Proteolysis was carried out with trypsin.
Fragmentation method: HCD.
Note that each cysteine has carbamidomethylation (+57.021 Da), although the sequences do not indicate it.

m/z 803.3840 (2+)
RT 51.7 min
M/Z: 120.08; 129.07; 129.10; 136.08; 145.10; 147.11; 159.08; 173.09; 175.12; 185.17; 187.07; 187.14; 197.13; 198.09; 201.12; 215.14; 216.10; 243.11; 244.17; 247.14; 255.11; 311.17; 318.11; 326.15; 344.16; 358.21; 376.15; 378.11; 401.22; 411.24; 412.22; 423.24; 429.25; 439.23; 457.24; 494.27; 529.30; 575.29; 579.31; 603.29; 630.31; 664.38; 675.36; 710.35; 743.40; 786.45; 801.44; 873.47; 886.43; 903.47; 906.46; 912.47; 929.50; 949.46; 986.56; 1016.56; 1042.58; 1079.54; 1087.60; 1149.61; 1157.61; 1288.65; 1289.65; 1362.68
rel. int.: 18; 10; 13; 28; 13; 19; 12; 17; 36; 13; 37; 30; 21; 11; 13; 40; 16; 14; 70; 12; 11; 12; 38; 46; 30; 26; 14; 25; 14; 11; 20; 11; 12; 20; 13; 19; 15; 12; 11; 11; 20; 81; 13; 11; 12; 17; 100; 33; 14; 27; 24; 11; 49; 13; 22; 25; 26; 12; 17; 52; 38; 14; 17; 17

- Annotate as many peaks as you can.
  175.12 -> y1, 423.24 -> y3, 494.27 -> y4, 664.38 -> y6, 801.44 -> y7, 401.22 -> y7^2, 929.50 -> y8, 1042.58 -> y9, 1157.61 -> y10, 579.31 -> y10^2, 1288.65 -> y11, 710.35 -> y12^2, 187.07 -> b2, 318.11 -> b3, 912.47 -> y8-NH3, 159.08 -> a2, 378.11 -> MMD internal, 120.08 -> Imm-F, 1289.65 -> y11 M+1

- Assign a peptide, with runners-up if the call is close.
  GEMMDLQHGLAFTR
Conf.: 0.99
Competing matches: n/a
Another precursor seems to contribute: AGNTIYLSGSLGLDPK (2+), giving 129.07 -> b2, 147.11 -> y1, 243.11 -> b3, 244.17 -> y2, 344.16 -> b4, 457.24 -> b5, 529.30 -> y5, 873.47 -> y9, 986.56 -> y10, 1149.61 -> y11, 1362.68 -> b14